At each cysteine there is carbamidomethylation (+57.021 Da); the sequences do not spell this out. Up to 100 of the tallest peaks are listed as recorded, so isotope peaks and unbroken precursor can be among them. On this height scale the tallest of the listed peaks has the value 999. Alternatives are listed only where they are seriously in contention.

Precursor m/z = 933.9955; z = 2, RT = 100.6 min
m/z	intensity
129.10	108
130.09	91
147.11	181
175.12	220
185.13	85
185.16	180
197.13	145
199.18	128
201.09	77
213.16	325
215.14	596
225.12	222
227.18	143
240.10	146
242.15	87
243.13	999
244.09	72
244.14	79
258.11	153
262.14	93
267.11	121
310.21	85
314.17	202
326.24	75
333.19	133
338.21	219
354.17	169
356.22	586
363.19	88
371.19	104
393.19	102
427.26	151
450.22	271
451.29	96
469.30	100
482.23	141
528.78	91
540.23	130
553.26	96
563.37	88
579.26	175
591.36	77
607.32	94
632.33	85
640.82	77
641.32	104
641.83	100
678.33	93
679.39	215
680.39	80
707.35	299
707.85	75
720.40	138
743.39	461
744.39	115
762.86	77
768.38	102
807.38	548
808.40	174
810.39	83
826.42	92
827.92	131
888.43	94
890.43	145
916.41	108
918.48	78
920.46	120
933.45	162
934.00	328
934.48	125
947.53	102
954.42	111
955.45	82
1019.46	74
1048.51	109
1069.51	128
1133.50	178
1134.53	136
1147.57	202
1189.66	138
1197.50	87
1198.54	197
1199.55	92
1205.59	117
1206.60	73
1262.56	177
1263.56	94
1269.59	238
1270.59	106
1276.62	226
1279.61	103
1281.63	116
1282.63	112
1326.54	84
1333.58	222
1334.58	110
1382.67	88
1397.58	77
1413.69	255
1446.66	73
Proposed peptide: LVLQHEVQLEVESTDK (confident)
Error: +1.6 ppm; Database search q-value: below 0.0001; From protein: Staphylococcal nuclease domain-containing protein 1 (tsn-1, Q19328); Species: Caenorhabditis elegans; Order not fixed by the main ion series: L1-V2
Peak labels: 147.11 is y1; 262.14 is y2; 363.19 is y3; 450.22 is y4; 579.26 is y5; 678.33 is y6; 807.38 is y7; 920.46 is y8; 1048.51 is y9; 1147.57 is y10; 1276.62 is y11; 1413.69 is y12; 707.35 is y12 2+; 827.92 is y14 2+; 213.16 is b2; 326.24 is b3; 591.36 is b5; 720.40 is b6; 947.53 is b8; 1189.66 is b10; 129.10 is y1-H2O; 130.09 is y1-NH3; 762.86 is y13-NH3 2+; 185.16 is a2; 563.37 is a5; 934.00 is precursor 2+; 371.19 is internal-QLE; 707.85 is y12 2+ 13C

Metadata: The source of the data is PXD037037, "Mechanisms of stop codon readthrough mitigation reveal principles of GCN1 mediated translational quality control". Species listed for the study: Caenorhabditis elegans and Homo sapiens. The sample was digested using trypsin. The mass spectrometer used was Q Exactive HF, with HCD as the fragmentation method.